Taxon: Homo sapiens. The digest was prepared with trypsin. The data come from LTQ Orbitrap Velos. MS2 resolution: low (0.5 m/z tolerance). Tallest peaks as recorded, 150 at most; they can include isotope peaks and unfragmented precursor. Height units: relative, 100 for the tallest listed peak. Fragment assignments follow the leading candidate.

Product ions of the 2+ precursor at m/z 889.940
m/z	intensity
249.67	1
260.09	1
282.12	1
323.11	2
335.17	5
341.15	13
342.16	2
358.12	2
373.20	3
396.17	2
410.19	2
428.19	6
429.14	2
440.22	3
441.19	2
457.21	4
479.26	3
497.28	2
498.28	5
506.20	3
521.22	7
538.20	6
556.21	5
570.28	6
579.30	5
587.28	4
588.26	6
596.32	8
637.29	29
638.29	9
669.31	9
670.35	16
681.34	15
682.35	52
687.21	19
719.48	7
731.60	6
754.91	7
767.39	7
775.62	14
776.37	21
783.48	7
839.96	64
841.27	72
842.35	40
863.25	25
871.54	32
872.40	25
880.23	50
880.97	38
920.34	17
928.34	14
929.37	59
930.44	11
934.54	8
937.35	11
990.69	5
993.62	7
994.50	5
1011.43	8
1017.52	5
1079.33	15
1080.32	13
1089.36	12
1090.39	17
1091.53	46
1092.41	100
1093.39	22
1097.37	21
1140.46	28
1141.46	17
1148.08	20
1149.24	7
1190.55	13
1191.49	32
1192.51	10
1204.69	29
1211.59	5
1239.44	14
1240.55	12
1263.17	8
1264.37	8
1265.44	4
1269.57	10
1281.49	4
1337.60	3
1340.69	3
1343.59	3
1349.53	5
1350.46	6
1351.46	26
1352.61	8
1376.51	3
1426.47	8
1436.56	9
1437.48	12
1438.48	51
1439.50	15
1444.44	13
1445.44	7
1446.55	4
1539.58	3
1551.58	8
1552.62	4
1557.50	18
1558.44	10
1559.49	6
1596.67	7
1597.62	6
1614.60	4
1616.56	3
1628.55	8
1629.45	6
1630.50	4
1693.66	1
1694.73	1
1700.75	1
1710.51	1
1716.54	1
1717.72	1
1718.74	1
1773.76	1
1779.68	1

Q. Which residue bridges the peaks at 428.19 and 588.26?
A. The gap amounts to 160.07; the matching residue is cysteine (C) with carbamidomethylation at residue mass 160.03.

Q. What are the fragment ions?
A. y3 (335.17) | y4 (498.28) | y6 (682.35) | y7 (842.35) | y8 (929.37) | y9 (1092.41) | y10 (1191.49) | y10(2+) (596.32) | y11 (1351.46) | y12 (1438.48) | y13 (1551.58) | y13(2+) (776.37) | b3 (341.15) | b4 (428.19) | b5 (588.26) | b6 (687.21) | b8 (937.35) | b9 (1097.37) | b11 (1281.49) | b12 (1444.44) | b13 (1557.50) | b14 (1628.55) | b3-18 (323.11) | b4-18 (410.19) | b5-18 (570.28) | b6-18 (669.31) | b6-17 (670.35) | b8-17 (920.34) | b9-18 (1079.33) | b11-17 (1264.37) | b12-18 (1426.47) | b13-18 (1539.58) | parent-18(2+) (880.97) | b4 M+1 (429.14) | y8 M+1 (930.44) | y9 M+1 (1093.39) | y10 M+1 (1192.51) | b11-17 M+1 (1265.44) | y11 M+1 (1352.61) | y12 M+1 (1439.50) | b12 M+1 (1445.44) | y13 M+1 (1552.62) | b13 M+1 (1558.44) | b14 M+1 (1629.45)

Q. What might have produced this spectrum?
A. NLLSC(+57.02)VYSC(+57.02)PSYIAK(+4.03) 99%

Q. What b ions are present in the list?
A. b3, b4, b5, b6, b8, b9, b11, b12, b13 and b14.

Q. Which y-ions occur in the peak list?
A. y3, y4, y6, y7, y8, y9, y10, y11, y12 and y13.

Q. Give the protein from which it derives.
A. HEAT repeat-containing protein 1 (HEATR1, Q9H583), residues 1002 to 1016.